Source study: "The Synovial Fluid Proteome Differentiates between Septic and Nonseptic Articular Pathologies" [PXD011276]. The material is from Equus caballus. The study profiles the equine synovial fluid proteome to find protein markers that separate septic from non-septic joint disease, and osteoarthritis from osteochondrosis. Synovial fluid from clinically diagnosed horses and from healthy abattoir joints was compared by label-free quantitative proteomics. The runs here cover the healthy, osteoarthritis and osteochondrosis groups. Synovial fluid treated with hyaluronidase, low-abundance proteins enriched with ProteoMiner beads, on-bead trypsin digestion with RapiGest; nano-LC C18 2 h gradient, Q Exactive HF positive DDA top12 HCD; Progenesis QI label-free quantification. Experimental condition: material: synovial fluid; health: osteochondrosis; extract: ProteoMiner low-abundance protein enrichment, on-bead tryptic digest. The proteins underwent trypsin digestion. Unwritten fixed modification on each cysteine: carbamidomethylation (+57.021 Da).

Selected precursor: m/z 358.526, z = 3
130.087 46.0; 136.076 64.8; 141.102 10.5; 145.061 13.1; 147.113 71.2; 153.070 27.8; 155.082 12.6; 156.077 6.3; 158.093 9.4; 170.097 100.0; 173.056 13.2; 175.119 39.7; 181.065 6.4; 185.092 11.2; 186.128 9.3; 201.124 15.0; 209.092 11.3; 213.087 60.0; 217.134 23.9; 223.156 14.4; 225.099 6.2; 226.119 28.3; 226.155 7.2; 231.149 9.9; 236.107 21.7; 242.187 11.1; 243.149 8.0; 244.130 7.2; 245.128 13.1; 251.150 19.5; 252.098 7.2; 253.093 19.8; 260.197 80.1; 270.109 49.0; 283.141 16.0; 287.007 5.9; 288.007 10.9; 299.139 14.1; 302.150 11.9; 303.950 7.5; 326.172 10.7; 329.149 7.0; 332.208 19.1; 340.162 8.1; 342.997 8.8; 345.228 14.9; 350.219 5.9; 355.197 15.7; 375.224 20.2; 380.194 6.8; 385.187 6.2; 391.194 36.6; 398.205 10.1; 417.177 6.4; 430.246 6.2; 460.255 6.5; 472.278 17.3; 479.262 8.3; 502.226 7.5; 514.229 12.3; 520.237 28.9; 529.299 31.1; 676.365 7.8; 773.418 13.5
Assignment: GDKPFGPDLK
Conf.: very high, 99%
Could also be: nothing close
PTMs: none; Molecular formula: C49H76N12O15; Matched intensity: 37%; Bond coverage: 8 of 9; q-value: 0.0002; Protein: Serpin family F member 2 (SERPINF2, A0A9L0TER8); Stretches of unproven order: G1-D2
Ions assigned:
m/z 147.113: y1 +K
m/z 260.197: y2 +L
m/z 375.224: y3 +D
m/z 472.278: y4 +P
m/z 529.299: y5 +G
m/z 676.365: y6 +F
m/z 773.418: y7 +P
m/z 173.056: b2 +GD
m/z 398.205: b4 +KP
m/z 130.087: y1-NH3
m/z 242.187: y2-H2O
m/z 283.141: b3-H2O
m/z 380.194: b4-H2O
m/z 145.061: a2
m/z 270.109: int. GPD
m/z 302.150: int. PFG
m/z 326.172: int. PDL
m/z 417.177: int. FGPD
m/z 430.246: int. KPFG
m/z 514.229: int. PFGPD